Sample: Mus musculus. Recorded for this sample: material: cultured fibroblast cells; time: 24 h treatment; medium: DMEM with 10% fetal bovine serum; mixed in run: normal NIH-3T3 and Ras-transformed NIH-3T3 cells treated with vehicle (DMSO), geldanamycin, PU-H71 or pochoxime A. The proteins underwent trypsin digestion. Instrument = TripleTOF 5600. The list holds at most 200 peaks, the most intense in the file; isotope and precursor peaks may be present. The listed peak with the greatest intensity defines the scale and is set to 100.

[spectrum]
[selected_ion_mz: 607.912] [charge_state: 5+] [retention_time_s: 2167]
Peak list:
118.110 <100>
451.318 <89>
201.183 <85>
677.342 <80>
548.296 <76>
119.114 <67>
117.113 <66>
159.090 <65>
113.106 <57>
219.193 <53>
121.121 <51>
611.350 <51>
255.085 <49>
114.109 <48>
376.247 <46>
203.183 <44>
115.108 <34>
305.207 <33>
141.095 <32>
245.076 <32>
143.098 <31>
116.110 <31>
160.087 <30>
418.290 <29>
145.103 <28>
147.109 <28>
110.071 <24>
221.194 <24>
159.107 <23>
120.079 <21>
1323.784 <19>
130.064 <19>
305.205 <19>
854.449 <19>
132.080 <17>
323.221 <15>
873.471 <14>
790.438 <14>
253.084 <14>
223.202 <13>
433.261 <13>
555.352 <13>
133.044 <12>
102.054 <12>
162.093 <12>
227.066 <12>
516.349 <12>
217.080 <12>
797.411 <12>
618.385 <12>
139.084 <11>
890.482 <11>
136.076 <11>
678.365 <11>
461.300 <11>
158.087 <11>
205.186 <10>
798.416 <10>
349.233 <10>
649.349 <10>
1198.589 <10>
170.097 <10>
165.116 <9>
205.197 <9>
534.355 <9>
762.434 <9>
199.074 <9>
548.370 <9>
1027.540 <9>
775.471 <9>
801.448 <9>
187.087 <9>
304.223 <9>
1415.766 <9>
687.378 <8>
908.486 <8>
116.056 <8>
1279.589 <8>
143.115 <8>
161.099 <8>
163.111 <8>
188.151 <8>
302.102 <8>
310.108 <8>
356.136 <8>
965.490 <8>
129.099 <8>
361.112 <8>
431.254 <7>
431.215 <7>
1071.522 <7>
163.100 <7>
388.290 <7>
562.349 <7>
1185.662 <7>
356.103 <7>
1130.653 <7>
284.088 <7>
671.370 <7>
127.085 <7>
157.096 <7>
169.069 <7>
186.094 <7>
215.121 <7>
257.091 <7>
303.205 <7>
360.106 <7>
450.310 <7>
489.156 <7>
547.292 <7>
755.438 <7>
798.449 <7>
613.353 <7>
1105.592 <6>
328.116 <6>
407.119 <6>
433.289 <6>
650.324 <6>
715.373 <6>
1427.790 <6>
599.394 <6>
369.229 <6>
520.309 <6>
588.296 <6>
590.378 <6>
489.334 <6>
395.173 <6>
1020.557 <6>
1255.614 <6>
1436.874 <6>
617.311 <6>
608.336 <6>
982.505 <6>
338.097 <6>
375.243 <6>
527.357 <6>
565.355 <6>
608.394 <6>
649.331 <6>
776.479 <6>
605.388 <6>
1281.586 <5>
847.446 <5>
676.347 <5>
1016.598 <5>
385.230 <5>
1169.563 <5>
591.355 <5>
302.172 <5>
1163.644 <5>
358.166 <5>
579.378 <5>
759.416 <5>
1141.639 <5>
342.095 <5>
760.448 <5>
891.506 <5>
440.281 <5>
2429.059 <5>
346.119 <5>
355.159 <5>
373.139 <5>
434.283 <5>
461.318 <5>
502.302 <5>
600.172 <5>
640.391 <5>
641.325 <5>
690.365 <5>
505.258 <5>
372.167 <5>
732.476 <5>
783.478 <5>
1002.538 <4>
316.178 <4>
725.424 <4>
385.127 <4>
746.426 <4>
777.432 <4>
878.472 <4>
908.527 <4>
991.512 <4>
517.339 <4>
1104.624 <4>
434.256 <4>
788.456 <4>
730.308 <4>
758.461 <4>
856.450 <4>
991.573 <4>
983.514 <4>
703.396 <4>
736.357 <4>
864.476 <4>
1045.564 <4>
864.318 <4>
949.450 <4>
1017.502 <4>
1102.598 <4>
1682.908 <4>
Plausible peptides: {"(+304.21)-AGDELTK(+304.21)IEDEDEQGWC(+57.02)K(+304.21)": 0.99}
Molecular formula: C109[13C]21H207N32[15N]3O45S
Calculated monoisotopic mass: 3034.5322 Da
Intensity explained: 39%
Cleavages seen: 10 of 17
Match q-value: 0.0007
Protein's organism: Mus musculus
Measured neutral mass: 3034.524 Da
Order taken from the database: G2-D3, T6-K7, E9-E13, G15-W16
Fragment annotation:
  451.318 y1+
  611.350 y2+
  854.449 y4+
  982.505 y5+
  376.247 b1+
  548.296 b3+
  677.342 b4+
  790.438 b5+
  1323.784 b7+
  1436.874 b8+
  1027.540 b13++
  965.490 y5-NH3+
  873.471 b6-H2O+
  520.309 a3+
  649.349 a4+
  762.434 a5+
  342.095 int(DED-H2O)
  360.106 int(DED)
  372.167 int(QGW)
  776.479 int(ELTK(+304.21))
  102.054 imm(E)
  133.044 imm(C(cam))
  159.090 imm(W)
  113.106 reporter ion
  114.109 reporter ion
  115.108 reporter ion
  116.110 reporter ion
  117.113 reporter ion
  118.110 reporter ion
  119.114 reporter ion
  121.121 reporter ion
  983.514 y5+ isotope